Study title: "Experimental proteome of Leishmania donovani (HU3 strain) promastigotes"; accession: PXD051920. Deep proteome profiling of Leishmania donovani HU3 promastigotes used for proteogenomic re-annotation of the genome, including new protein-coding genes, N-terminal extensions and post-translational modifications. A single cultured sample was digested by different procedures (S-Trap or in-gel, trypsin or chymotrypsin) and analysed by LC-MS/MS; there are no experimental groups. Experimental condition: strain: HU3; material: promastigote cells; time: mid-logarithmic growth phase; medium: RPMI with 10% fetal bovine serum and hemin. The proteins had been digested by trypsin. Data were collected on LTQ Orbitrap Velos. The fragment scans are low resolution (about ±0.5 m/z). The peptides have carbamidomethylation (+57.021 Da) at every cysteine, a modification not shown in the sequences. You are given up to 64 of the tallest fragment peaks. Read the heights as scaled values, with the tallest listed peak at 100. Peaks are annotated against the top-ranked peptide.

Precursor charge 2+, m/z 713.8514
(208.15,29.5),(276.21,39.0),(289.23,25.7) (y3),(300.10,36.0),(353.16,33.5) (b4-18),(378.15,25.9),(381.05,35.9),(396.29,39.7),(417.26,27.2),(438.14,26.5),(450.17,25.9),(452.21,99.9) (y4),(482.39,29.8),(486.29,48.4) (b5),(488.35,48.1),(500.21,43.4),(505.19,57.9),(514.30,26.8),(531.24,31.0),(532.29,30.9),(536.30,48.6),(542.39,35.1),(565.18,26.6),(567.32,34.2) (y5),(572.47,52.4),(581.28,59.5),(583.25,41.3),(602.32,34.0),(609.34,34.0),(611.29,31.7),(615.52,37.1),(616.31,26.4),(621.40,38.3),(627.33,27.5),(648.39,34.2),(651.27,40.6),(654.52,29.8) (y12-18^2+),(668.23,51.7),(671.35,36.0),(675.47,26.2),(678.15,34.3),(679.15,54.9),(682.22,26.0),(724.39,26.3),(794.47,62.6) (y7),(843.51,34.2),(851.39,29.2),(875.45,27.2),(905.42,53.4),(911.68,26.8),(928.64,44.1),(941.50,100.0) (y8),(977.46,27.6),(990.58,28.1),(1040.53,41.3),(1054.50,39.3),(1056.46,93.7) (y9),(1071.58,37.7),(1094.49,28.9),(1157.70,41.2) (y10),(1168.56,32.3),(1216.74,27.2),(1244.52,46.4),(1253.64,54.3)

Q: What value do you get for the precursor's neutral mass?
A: That works out to 1425.688 Da: (m/z − 1.00728) × 2.

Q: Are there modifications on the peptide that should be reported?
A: Nope.

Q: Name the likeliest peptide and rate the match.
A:
1. TPATDFVQDYAAK | 99%